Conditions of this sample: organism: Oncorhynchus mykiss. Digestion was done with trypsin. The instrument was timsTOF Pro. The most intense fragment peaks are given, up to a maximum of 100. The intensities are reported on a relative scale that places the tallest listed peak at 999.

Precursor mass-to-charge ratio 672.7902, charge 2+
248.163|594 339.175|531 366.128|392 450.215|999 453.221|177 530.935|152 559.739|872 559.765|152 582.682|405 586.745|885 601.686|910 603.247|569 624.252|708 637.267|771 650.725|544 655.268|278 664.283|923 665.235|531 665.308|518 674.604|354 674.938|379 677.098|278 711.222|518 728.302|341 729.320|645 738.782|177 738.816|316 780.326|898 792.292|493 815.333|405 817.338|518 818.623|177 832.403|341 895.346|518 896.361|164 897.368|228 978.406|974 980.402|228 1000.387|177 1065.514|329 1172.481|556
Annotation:
mz,ion
366.128,int SYD
450.215,y4
586.745,y10^2
637.267,y11^2
664.283,p-NH3^2
728.302,y6
780.326,b7
815.333,y7
895.346,b8
978.406,y8
1172.481,y10
Top candidate: ATGHYSYDSTDK
Posterior probability: 99%
Also possible: none in contention
Calculated mass: 1343.5630 Da
Backbone bonds with an ion: 7 of 11
Observed mass: 1343.566 Da